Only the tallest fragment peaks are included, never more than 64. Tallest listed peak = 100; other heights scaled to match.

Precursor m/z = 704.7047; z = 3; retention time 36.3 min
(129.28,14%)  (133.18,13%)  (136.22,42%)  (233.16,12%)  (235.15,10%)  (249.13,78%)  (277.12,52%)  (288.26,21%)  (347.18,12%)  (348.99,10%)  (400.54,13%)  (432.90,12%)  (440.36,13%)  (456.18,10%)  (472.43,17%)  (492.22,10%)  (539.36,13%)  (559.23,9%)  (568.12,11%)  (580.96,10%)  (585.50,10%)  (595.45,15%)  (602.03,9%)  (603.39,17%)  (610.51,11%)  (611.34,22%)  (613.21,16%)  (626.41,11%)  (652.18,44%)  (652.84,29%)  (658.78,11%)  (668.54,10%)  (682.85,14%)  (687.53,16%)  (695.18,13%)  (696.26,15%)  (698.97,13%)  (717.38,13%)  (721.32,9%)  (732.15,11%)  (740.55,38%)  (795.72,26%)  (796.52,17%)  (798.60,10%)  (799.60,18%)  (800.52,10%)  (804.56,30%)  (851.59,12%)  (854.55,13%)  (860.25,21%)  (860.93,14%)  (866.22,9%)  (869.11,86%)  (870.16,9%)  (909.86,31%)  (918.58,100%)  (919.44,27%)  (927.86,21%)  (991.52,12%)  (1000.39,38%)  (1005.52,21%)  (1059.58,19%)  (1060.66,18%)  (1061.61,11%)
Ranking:
- LYVEQDIYHNGQLVHRK | confident
PTMs: none
Formula: C95H146N28O27
Precursor mass error: +0.5 ppm
Explained intensity: 44%
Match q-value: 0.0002
Protein's organism: Methylorubrum extorquens
Measured neutral mass: 2111.092 Da
Peak annotations: 136.22 [Imm-Y], 249.13 [a2], 277.12 [b2], 440.36 [y3], 539.36 [y4], 626.41 [y10^2], 652.18 [y5], 682.85 [y11^2], 698.97 [precursor-18^3], 740.55 [y12^2], 804.56 [y13^2], 869.11 [y14^2], 918.58 [y15^2], 1000.39 [y16^2]

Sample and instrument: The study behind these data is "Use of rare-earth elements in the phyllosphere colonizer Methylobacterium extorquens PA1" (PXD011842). The sample was obtained from Methylorubrum extorquens PA1. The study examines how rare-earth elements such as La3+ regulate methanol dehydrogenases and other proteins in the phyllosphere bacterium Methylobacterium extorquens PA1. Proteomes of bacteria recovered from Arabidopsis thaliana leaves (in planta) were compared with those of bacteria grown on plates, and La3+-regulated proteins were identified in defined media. Recorded for this sample: strain: PA1; material: bacterial cells; setting: in planta (Arabidopsis thaliana phyllosphere). Digestion of the proteins employed trypsin. These are HCD spectra acquired on Orbitrap Fusion. Fragment tolerance: 0.5 m/z.